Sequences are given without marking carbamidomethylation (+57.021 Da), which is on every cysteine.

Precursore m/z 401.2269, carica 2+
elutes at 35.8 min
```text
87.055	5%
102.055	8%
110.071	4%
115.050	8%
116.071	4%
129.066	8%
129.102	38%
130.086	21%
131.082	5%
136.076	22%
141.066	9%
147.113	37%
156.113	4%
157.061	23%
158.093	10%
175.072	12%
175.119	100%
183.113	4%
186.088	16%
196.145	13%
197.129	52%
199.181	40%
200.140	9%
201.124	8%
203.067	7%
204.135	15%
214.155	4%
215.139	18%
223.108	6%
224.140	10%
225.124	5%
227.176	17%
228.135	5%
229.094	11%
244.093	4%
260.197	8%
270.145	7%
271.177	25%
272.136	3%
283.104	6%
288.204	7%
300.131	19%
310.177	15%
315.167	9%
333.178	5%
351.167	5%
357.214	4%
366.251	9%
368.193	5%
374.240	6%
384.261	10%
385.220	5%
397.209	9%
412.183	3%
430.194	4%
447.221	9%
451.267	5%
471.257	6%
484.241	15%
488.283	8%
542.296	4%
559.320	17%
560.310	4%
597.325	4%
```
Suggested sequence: QLINEGK (probable)
Chemical formula: C34H60N10O12 | Precursor mass error: +0.0 ppm | Share of listed intensity explained: 23% | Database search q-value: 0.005 | Protein's organism: Fusobacterium nucleatum | Order not shown by the fragments: Q1-L2
Assigned peaks: {"imm. N": 87.055, "imm. E": 102.055, "y(1)-H2O": 129.102, "y(1)-NH3": 130.086, "y(1)": 147.113, "y(2)": 204.135, "a(2)": 214.155, "b(2)-H2O": 224.140, "b(2)-NH3": 225.124, "y(3)-H2O": 315.167, "y(3)": 333.178, "y(4)-NH3": 430.194, "y(4)": 447.221, "b(4)-H2O": 451.267, "y(5)-H2O": 542.296, "y(5)": 560.310}

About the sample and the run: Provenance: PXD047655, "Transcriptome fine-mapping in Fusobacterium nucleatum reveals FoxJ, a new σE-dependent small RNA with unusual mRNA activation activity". The origin of the sample is Fusobacterium nucleatum subsp. nucleatum ATCC 23726. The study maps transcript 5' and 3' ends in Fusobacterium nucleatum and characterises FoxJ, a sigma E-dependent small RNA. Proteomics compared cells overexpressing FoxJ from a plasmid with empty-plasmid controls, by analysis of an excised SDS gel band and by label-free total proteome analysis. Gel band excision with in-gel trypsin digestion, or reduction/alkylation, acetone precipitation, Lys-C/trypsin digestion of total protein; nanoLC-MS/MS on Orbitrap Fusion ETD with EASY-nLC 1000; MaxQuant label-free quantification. Conditions of this sample: strain: ATCC 23726; material: cells; genome: NZ_CP028109.1. Digestion enzyme: trypsin. Setup: Orbitrap Fusion, HCD.